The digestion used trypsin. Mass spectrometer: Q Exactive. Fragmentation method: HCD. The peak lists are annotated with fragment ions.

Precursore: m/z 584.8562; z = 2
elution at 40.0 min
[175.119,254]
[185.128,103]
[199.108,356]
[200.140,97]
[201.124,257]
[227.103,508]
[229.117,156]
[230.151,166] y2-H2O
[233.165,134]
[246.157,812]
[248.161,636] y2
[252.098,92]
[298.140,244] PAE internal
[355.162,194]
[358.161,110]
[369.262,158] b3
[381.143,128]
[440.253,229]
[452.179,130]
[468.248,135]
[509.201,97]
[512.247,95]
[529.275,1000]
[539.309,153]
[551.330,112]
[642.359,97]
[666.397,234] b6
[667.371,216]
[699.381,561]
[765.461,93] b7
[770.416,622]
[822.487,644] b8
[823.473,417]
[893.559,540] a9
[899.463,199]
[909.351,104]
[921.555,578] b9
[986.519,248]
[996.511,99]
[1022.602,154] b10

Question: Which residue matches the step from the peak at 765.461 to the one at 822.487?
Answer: The interval measures 57.026 and matches glycine (G), residue mass 57.021.

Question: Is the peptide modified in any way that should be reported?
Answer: Negative.

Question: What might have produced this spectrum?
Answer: {"VLRPAEVGVTK": "99%"}

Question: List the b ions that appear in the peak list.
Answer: b3, b6, b7, b8, b9 and b10.

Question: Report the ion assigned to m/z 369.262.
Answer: That's b3 at m/z 369.262, in other words the first 3 residues (VLR), charge 1+.